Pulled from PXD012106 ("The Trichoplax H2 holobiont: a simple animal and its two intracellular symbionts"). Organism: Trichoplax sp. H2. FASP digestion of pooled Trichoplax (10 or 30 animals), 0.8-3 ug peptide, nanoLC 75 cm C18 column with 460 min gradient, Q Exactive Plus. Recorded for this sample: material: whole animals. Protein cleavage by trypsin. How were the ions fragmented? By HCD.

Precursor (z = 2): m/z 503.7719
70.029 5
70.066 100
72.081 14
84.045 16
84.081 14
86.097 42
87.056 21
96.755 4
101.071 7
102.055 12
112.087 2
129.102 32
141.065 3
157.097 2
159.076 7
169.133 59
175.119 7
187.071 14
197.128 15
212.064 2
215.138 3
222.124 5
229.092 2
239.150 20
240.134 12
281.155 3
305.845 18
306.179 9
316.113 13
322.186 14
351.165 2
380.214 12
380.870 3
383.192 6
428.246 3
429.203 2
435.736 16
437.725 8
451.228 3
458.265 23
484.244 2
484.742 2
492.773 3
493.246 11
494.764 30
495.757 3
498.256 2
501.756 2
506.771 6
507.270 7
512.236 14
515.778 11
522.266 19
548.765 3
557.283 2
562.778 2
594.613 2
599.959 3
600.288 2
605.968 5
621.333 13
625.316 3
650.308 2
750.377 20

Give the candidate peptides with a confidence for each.
QKEVAEFR
P(correct): 0.99
Next best: n/a

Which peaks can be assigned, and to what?
* 72.081 = imm(V)
* 84.045 = imm(E-H2O)
* 84.081 = imm(K-NH3)
* 101.071 = a1+
* 102.055 = imm(E)
* 112.087 = imm(R-NH3)
* 175.119 = y1+
* 239.150 = b2-H2O+
* 240.134 = b2-NH3+
* 322.186 = y2+
* 451.228 = y3+
* 494.764 = prec-H2O++
* 522.266 = y4+
* 621.333 = y5+
* 750.377 = y6+

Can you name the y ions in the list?
y1, y2, y3, y4, y5 and y6.